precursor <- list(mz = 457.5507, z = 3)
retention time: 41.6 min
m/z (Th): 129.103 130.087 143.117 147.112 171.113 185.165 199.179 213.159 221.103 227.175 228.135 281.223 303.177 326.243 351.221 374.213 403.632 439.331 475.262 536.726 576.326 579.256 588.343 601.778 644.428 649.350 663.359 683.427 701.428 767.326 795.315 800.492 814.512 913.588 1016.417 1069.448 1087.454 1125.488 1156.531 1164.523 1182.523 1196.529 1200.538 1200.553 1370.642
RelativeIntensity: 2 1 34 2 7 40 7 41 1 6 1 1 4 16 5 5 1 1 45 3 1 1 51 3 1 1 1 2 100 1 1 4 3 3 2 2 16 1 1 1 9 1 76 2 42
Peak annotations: 129.10 y1-H2O, 130.09 y1-NH3, 143.12 a2, 147.11 y1, 171.11 b2, 663.36 y7, 767.33 a8, 795.32 b8, 1016.42 y10, 1069.45 y11-H2O, 1087.45 y11, 1182.52 y12-H2O, 1200.54 y12, 1370.64 parent
Best match: GILAADESTGSIAK and a calcium ion in place of two protons (+37.947 Da), position not fixed by the fragments
Match confidence: 40%
Precursor neutral mass: 1369.630 Da

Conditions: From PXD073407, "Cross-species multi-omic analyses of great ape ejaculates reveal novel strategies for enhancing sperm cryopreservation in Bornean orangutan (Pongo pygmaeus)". Species in the dataset: Pan troglodytes and Pongo pygmaeus. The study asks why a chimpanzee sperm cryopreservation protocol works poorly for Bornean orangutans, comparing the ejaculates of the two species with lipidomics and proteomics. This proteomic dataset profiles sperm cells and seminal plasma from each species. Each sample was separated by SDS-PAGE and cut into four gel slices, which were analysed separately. Sample details: material: sperm cells. Protein cleavage by trypsin. Spectrometer: Orbitrap Fusion.